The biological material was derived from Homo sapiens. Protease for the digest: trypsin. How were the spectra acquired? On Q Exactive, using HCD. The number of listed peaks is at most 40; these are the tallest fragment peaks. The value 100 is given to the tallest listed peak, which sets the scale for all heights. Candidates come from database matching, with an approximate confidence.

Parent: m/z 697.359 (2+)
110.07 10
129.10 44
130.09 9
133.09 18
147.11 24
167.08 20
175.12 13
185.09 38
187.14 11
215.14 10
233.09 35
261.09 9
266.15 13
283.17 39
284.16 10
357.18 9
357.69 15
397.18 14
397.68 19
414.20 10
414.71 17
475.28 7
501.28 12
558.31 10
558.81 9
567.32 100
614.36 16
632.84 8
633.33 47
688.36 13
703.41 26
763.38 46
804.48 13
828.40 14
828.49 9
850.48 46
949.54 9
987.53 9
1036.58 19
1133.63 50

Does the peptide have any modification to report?
Modifications to report: none.

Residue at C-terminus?
Lysine (K).

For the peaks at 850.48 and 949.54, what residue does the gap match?
Subtraction gives 99.06, which matches the residue mass of valine (V) (99.07).

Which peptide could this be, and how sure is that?
EMPSVFGKENKK 99%

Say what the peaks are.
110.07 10 unknown
129.10 44 y1-H2O
130.09 9 y1-NH3
133.09 18 unknown
147.11 24 y1
167.08 20 internal PS-H2O
175.12 13 unknown
185.09 38 internal PS
187.14 11 unknown
215.14 10 unknown
233.09 35 a2
261.09 9 b2
266.15 13 internal PSV-H2O
283.17 39 unknown
284.16 10 internal PSV
357.18 9 unknown
357.69 15 unknown
397.18 14 unknown
397.68 19 unknown
414.20 10 unknown
414.71 17 unknown
475.28 7 y8²⁺
501.28 12 unknown
558.31 10 y10-H2O²⁺
558.81 9 y10-NH3²⁺
567.32 100 y10²⁺
614.36 16 unknown
632.84 8 y11²⁺
633.33 47 unknown
688.36 13 precursor-H2O²⁺
703.41 26 y6
763.38 46 unknown
804.48 13 unknown
828.40 14 unknown
828.49 9 unknown
850.48 46 y7
949.54 9 y8
987.53 9 unknown
1036.58 19 y9
1133.63 50 y10

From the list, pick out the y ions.
y1, y6, y7, y8, y9, y10 and y11.

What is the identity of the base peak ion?
It is y10²⁺ at m/z 567.32: the last 10 residues (PSVFGKENKK), charge 2+.

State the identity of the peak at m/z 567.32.
The annotation at m/z 567.32 is y10²⁺, which stands for the last 10 residues (PSVFGKENKK), charge 2+.